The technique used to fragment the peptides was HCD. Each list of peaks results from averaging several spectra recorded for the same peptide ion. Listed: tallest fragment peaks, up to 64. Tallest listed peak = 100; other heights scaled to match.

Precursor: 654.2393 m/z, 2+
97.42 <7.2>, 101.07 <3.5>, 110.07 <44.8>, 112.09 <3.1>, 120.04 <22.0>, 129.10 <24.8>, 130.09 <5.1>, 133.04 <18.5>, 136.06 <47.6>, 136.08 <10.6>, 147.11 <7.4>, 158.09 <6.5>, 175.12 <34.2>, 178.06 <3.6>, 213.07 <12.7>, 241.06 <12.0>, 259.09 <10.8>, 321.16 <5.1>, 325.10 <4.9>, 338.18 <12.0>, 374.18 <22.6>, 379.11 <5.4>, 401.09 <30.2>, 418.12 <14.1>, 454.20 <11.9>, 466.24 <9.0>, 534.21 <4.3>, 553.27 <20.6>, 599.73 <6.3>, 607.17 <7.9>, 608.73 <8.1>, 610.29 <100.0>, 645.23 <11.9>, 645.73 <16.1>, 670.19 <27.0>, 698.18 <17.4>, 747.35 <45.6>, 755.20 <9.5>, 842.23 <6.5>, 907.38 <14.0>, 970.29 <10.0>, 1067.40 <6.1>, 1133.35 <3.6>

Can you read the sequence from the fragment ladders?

The precursor's neutral mass is 1306.464 Da, given m/z 654.2393 and charge 2+.

The y series goes from the C-terminus, and its starting value is water plus a proton (19.018):
y1 175.12: +156.10 = R
y2 338.18: +163.06 = Y
y3 466.24: +128.06 = Q
y4 553.27: +87.03 = S
y5 610.29: +57.02 = G
y6 747.35: +137.06 = H
y? 907.38: +160.03 = tentatively C + G, order unknown
Gap from the last y ion to MH+: 400.09 = an open gap

b ions: N-terminus first, starting mass one proton (1.007):
b2 241.06: +240.05 = tentatively C + H, order unknown
b? 401.09: +160.03 = tentatively C + G, order unknown
b? 698.18: +297.09 = an open gap
b? 755.20: +57.02 = G
b? 842.23: +87.03 = S
b? 970.29: +128.06 = Q
b? 1133.35: +163.06 = Y
How far from the last b ion to MH+ minus water? 156.11 = R

That gives <240.05><160.03><160.03>HGSQYR; these steps do not settle the rest.

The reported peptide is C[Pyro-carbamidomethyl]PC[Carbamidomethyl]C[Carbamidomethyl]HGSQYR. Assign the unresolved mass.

Gap 240.05 -> C[Pyro-carbamidomethyl]P (240.057)
Gap 160.03 -> C[Carbamidomethyl] (160.031)
Gap 160.03 -> C[Carbamidomethyl] (160.031)
Whole peptide: calculated 1306.464 Da, measured 1306.464.

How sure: very high, 99%
Annotated peaks: 101.07 (imm Q) | 110.07 (imm H) | 112.09 (imm R-NH3) | 133.04 (imm C(cam)) | 136.08 (imm Y) | 158.09 (y1-NH3) | 175.12 (y1) | 213.07 (a2) | 241.06 (b2) | 321.16 (y2-NH3) | 338.18 (y2) | 374.18 (y6^2) | 401.09 (b3) | 418.12 (internal-PC[Carbamidomethyl]C[Carbamidomethyl]) | 454.20 (y7^2) | 466.24 (y3) | 534.21 (y8^2) | 553.27 (y4) | 610.29 (y5) | 645.23 (prec-H2O^2) | 645.73 (prec-NH3^2) | 670.19 (a5) | 698.18 (b5) | 747.35 (y6) | 755.20 (b6) | 842.23 (b7) | 907.38 (y7) | 970.29 (b8) | 1133.35 (b9)